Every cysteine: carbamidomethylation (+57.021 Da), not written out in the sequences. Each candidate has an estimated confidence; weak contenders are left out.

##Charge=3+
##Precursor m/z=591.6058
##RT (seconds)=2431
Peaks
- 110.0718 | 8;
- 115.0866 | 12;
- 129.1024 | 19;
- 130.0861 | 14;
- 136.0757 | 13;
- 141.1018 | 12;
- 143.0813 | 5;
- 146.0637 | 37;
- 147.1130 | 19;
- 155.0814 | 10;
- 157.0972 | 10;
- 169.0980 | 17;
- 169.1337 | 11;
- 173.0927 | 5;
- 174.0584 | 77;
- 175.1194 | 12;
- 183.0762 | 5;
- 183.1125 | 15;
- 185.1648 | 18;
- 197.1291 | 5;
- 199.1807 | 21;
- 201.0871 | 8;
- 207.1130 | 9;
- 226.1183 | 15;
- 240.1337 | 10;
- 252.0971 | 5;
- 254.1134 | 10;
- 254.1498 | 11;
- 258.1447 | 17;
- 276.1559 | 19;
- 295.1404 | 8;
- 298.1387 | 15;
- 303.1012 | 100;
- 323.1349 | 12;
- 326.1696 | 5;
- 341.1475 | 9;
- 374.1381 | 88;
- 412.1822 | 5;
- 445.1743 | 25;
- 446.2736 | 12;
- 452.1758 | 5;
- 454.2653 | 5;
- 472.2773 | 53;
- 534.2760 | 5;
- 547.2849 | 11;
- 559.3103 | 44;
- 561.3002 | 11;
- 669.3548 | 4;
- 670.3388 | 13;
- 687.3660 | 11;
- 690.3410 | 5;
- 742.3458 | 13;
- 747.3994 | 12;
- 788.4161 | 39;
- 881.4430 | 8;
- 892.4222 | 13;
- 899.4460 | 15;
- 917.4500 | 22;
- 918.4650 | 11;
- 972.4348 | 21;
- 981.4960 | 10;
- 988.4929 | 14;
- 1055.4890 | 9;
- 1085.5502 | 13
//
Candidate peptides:
1. [+42.0106]-MEAAADGPAETQSPVEK, probability 0.99
Mods: acetylation on the N-terminus | Precursor error: +1.2 ppm | Observed mass: 1771.796 Da | Order taken from the database: A5-G7, P14-V15
Fragment ions:
115.0866 internal AA-CO
129.1024 y1-H2O
130.0861 y1-NH3
141.1018 internal PA-CO
143.0813 internal AA
146.0637 a1
147.1130 y1
155.0814 internal GP
169.0980 internal PA
169.1337 internal PV-CO
173.0927 internal EA-CO
174.0584 b1
183.0762 internal EA-H2O
197.1291 internal PV
201.0871 internal EA
226.1183 internal GPA
258.1447 y2-H2O
276.1559 y2
298.1387 internal PAE
303.1012 b2
326.1696 internal PVE
341.1475 internal ADGP
374.1381 b3
445.1743 b4
454.2653 y4-H2O
472.2773 y4
534.2760 y10-H2O^2+
559.3103 y5
669.3548 y6-H2O
670.3388 y6-NH3
687.3660 y6
788.4161 y7
899.4460 y8-H2O
917.4500 y8
988.4929 y9
1085.5502 y10

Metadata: This one is from Homo sapiens. The digest was prepared with trypsin. Fragmentation mode: HCD.